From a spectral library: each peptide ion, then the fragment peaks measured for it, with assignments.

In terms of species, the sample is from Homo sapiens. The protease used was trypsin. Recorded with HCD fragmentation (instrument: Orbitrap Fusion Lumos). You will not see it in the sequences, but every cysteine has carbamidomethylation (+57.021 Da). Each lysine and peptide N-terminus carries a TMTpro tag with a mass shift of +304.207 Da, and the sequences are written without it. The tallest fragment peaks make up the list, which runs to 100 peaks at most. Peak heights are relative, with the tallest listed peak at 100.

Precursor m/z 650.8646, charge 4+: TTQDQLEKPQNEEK
115.087 7
175.119 5
178.407 100
181.061 4
198.124 5 internal PQ-CO
212.103 4
226.082 12
226.119 20 internal PQ
227.066 7
230.170 11
233.180 6
236.149 7
244.093 19 internal QD
305.215 46 intact tag
309.183 5
312.155 4
328.114 4
340.162 12 internal PQN
345.141 6 internal TQD
349.179 7
355.125 4
357.692 4
366.698 4
372.151 4 internal QDQ
375.702 14
384.215 5
388.253 5
388.289 49
406.263 30 b1
439.732 4
451.321 43 y1
461.305 8
467.252 4 y5-H2O^2
469.204 9 internal PQNE
489.301 17 b2-H2O
496.274 9
497.814 4
507.311 33 b2
515.778 4 y6-H2O^2
516.271 14 y6-NH3^2
524.338 7
524.785 40 y6^2
530.364 7 internal KP
544.343 4
547.349 4
562.354 45 y2-H2O
580.364 35 y2
583.337 5
590.348 12
607.375 4 a3
617.360 5 b3-H2O
618.855 67
635.370 47 b3
657.427 4 internal LEK-H2O
675.438 17 internal LEK
691.396 8 y3-H2O
709.407 18 y3
740.436 3
740.936 21 y7^2
750.397 44 b4
762.446 4
762.949 19
767.425 5
767.941 7 b8-H2O^2
768.434 8 b8-NH3^2
776.445 7
776.947 67 b8^2
786.470 5
796.453 6 y8-H2O^2
796.946 6 y8-NH3^2
805.456 24 y8^2
806.423 5 y4-NH3
823.450 37 y4
858.430 6
861.999 9 y9^2
878.456 59 b5
894.992 4
895.489 6
897.495 6
934.483 10 y5-NH3
951.507 5 y5
962.478 10
991.540 11 b6
1013.526 4
1030.548 8 y6-H2O
1031.535 9 y6-NH3
1048.561 66 y6
1076.563 4
1080.581 4
1120.582 15 b7
1137.609 8
1139.555 4
1139.650 4
1140.557 7
1143.565 4
1144.565 4
1145.570 9
1391.750 4
1392.749 4
1821.943 4
Probability: 0.99

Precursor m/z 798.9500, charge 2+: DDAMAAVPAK
178.403 11
178.410 25
230.170 8
232.177 2
233.180 2
305.214 4 intact tag
388.288 1
390.247 2
404.695 1
420.242 8 b1
451.320 17 y1
458.273 2
460.186 1
462.285 1
463.285 2
522.358 4 y2
535.269 18 b2
578.313 2 a3
601.401 1 y3-H2O
606.306 12 b3
618.407 2
619.411 100 y3
709.352 4 a4
718.479 13 y4
737.347 19 b4
780.389 2 a5
789.516 7 y5
789.943 2 precursor-H2O^2
808.384 29 b5
851.426 4 a6
860.553 6 y6
861.410 1 b6-H2O
879.421 65 b6
929.448 1
950.495 6 a7
960.481 2 b7-H2O
977.486 1
978.490 59 b7
991.595 2 y7
1062.631 4 y8
1146.582 2 b9
1177.660 2 y9
1367.728 1
1434.762 2
1435.759 5
1436.756 7
1439.766 4
1440.769 5
1441.775 6
Probability: 0.99

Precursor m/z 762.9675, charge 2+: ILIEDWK
110.071 2
120.081 2
136.076 2
157.133 1
173.150 1
175.119 3
178.399 2
178.408 100
179.170 2
199.783 2
213.087 2
230.170 15
232.177 3
233.180 7
240.098 1
269.099 4
304.231 2
305.214 22 intact tag
317.099 1
378.267 2
388.288 5
390.304 18 a1
406.263 4
410.883 1
418.299 51 b1
424.289 1
429.214 1
429.716 2
442.274 3
451.320 21 y1
452.283 3
456.738 2
457.737 2
465.246 2
478.747 6
479.249 6
479.748 6
500.309 2
503.387 1 a2
531.383 32 b2
538.354 1
540.291 1
545.312 1 y6-H2O^2
564.403 2
565.364 7
566.323 2
589.330 1
616.474 3 a3
637.400 40 y2
644.467 19 b3
664.434 3
685.400 2
686.403 2
691.338 2
696.379 1
713.398 2
714.398 3
752.427 14 y3
753.965 2 precursor-H2O^2
773.511 13 b4
811.499 3
833.474 2
860.467 2
861.468 4
863.461 2 y4-H2O
875.469 2
881.469 16 y4
888.537 37 b5
895.475 2
913.482 2
920.467 3
929.450 2
960.536 7
963.469 1
963.807 2
965.480 2
965.805 1
994.553 14 y5
1046.623 4 a6
1073.621 2
1074.613 7 b6
1092.633 2
1107.637 21 y6
1178.905 1
1220.629 2
1220.720 4
1221.640 3
1292.749 2
1295.763 4
1304.644 4
1346.768 1
1351.799 2
1362.796 7
1363.792 19
1364.131 2
1364.787 21
1367.797 13
1368.800 17
1369.805 24
1505.565 2
Probability: 0.99

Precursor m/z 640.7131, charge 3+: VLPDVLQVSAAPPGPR
149.488 1
149.493 1
149.498 2
149.503 1
149.507 2
149.512 3
149.517 3
149.523 5
149.527 3
149.532 9
149.538 12
149.544 7
149.548 4
149.554 5
149.559 3
149.564 3
149.569 2
149.573 1
149.579 2
149.583 1
149.588 2
149.598 1
175.119 1 y1
178.404 2
178.411 3
182.129 2
183.113 3
185.092 1 internal PD-CO
185.165 1
200.139 4 internal QV-CO
212.139 1
213.087 9 internal PD
225.124 1
228.134 1 internal QV
240.134 2 internal AAP
242.150 12 internal LQ
252.134 1 internal PPG
255.145 2 y2-NH3
262.153 5 y5^2
266.150 2 internal APP
272.172 2 y2
279.145 1
280.129 1
284.161 3
297.156 4
298.140 2
305.215 1 intact tag
312.156 4 internal PDV
326.171 1 internal LPD
329.194 1 y3
341.219 1 internal VLQ
351.167 1
365.227 4
366.214 3
367.198 2
369.177 1
376.289 2 a1
400.764 6
404.283 19 b1
409.220 5 y4-NH3
414.762 13
425.240 1 internal LPDV
426.246 6 y4
463.267 7
471.304 6
481.265 3 y10-H2O^2
489.246 3
489.374 1 a2
505.289 3
506.273 17 y5-NH3
516.365 3
517.368 50 b2
523.299 57 y5
535.333 1
553.298 2 internal PDVLQ
577.310 2 y6-NH3
584.867 2
594.336 25 y6
665.373 27 y7
728.445 5
729.447 100 b4
734.395 2 y8-H2O
752.405 87 y8
800.521 5 a5
827.514 4
828.516 95 b5
833.464 1 y9-H2O
851.474 48 y9
913.606 2 a6
940.598 2
941.600 35 b6
961.522 2 y10-H2O
962.507 8 y10-NH3
979.532 21 y10
1069.658 6 b7
1092.616 3 y11
Probability: 0.99

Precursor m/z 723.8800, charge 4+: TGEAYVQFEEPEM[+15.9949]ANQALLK
110.071 1
119.049 2
120.081 11 imm F
136.076 38 imm Y
178.403 6
178.409 26
199.108 2 internal EP-CO
199.180 2
227.102 6 internal EP
228.134 7 internal VQ
230.170 4
231.113 4
235.144 2
241.082 2 internal EE-H2O
243.109 2 internal NQ
248.139 2 internal QF-CO
249.123 5 internal FE-CO
259.075 2 internal EM[+15.9949]-H2O
259.092 3 internal EE
259.108 2 internal FE-H2O
276.134 3 internal QF
277.085 2 internal EM[+15.9949]
277.118 6 internal FE
297.119 2
305.215 3 intact tag
310.140 2
314.146 3 internal ANQ
332.186 2
333.123 1 internal M[+15.9949]AN
338.135 3
374.138 12 internal PEM[+15.9949]
387.166 2 internal QFE-H2O
388.151 3 internal FEE-H2O
388.288 2
391.198 2 internal YVQ
405.177 4 internal QFE
406.161 4 internal FEE
406.262 4 b1
413.717 7
445.175 7 internal PEM[+15.9949]A
450.318 4
451.320 65 y1
461.182 2 internal M[+15.9949]ANQ
463.251 7
485.170 3
495.220 1
516.209 2
534.220 2 internal QFEE
542.192 2
556.207 1
559.218 7 internal PEM[+15.9949]AN
563.402 3
564.332 2 a3
564.405 64 y2
576.245 3
592.327 18 b3
600.815 4
606.252 2
623.279 3
635.370 3 a4
662.361 5
663.364 74 b4
670.250 5
676.486 3
677.489 35 y3
685.902 4 y10-CH4SO^2
687.277 10 internal PEM[+15.9949]ANQ
694.315 1
709.389 3 y10-NH3^2
717.901 7 y10^2
741.287 4
747.523 2
748.526 22 y4
758.314 6
790.501 3
798.309 2
798.432 11 a5
808.414 2 b5-H2O
816.321 2
825.425 5
826.427 100 b5
852.321 1
854.372 2
859.559 4 y5-NH3
869.346 1
871.399 2
876.585 5 y5
887.359 2
897.501 3 a6
924.496 3
925.496 38 b6
942.519 2
990.627 6 y6
1025.559 2 a7
1053.554 24 b7
1061.664 4 y7
1163.468 2
1200.623 3 b8
1329.666 4 b9
1458.709 7 b10
Probability: 0.99